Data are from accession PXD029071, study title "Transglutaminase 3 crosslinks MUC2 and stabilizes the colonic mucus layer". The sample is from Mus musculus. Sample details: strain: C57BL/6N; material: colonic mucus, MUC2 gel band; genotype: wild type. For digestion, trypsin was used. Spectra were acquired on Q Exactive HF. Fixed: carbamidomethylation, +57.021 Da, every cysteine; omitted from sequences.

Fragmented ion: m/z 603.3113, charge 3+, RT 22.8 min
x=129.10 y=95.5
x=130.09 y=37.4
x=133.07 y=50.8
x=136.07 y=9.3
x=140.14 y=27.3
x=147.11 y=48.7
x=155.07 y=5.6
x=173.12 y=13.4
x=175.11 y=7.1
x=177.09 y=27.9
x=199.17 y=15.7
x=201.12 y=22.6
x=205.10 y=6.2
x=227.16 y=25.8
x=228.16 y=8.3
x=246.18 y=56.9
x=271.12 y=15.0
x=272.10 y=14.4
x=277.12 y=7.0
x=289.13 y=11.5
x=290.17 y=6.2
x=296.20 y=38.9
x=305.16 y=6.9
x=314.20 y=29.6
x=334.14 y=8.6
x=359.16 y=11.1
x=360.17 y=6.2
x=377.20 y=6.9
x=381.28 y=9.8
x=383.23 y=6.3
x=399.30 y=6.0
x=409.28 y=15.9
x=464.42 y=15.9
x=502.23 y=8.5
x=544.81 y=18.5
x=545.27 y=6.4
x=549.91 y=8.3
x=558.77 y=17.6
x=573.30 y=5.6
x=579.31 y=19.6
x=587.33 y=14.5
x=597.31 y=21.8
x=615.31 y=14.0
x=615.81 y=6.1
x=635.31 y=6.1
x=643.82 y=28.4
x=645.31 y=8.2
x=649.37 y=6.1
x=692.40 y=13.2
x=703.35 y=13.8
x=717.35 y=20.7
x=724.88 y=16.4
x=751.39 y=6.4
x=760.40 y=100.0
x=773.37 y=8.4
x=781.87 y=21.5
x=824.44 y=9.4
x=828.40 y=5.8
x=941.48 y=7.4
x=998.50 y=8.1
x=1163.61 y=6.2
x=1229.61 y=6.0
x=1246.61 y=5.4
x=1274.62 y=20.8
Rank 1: CKAERPTCLLGFEVK
Reliability: 99%
Alternatives: nothing close
Modifications: only the fixed ones; Chemical formula: C78H130N22O23S2; Calculated monoisotopic mass: 1806.9121 Da; Precursor mass error: +0.0 ppm; Share of listed intensity explained: 54%; Bond coverage: 11 of 14; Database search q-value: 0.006; Order not fixed by the main ion series: E4-R5, P6-C8
Fragment assignments:
760.40 y13++
129.10 y1-H2O
246.18 y2
147.11 y1
643.82 b11++
597.31 precursor-H2O+++
781.87 b13++
717.35 b12++
579.31 y5
558.77 b9++
724.88 y12++
271.12 b2-H2O
272.10 b2-NH3
615.31 b10++
692.40 y6
289.13 b2
824.44 y14++
334.14 int GFE
502.23 b8++
773.37 b13-NH3++
645.31 b5
277.12 int FE
751.39 y13-H2O++
360.17 b3
205.10 int GF
1163.61 y10
635.31 b11-NH3++
1229.61 b10
573.30 y10-H2O++